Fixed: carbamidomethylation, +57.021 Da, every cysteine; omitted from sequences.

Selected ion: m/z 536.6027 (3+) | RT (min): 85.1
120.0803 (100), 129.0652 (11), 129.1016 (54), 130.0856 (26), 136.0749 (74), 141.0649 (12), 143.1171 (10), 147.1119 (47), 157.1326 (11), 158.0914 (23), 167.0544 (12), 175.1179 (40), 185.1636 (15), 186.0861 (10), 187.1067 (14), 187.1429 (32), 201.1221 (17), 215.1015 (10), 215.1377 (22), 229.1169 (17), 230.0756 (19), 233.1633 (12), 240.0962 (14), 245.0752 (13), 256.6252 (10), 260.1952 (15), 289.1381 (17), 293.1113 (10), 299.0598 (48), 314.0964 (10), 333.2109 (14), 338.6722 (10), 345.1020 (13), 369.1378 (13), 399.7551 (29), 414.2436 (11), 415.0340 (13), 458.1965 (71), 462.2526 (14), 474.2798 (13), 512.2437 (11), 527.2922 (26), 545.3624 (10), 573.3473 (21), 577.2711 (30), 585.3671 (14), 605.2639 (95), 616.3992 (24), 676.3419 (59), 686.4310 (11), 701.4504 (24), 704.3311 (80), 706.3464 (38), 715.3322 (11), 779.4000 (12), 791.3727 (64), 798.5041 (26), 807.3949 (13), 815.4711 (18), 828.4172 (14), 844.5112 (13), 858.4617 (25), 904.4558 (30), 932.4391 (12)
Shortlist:
1) GREDFVLDVDESVK | confident
Modifications: none
Theoretical neutral mass: 1606.7839 Da
Error: +1.5 ppm
Backbone bonds with an ion: 8 of 13
From protein: Serine peptidase inhibitor, Kunitz type 1 a (spint1a, A0A671XD07)
Residues: 40-53
Taxon: Sparus aurata
Observed mass: 1606.786 Da
Fragment ions:
ion	m/z
y1 +K	147.1119
y3 +SV	333.2109
y4 +E	462.2526
y6 +VD	676.3419
y7 +D	791.3727
y8 +L	904.4558
b4	458.1965
b5 +F	605.2639
b6 +V	704.3311
b8 +LD	932.4391
y1-H2O	129.1016
y1-NH3	130.0856
a5	577.2711
F immonium	120.0803

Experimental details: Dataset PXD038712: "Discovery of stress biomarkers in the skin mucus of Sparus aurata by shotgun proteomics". The sample was sourced from Sparus aurata. Sample conditions: material: skin mucus; treatment: hypoxia. enzyme=trypsin. The peptides were measured on Q Exactive.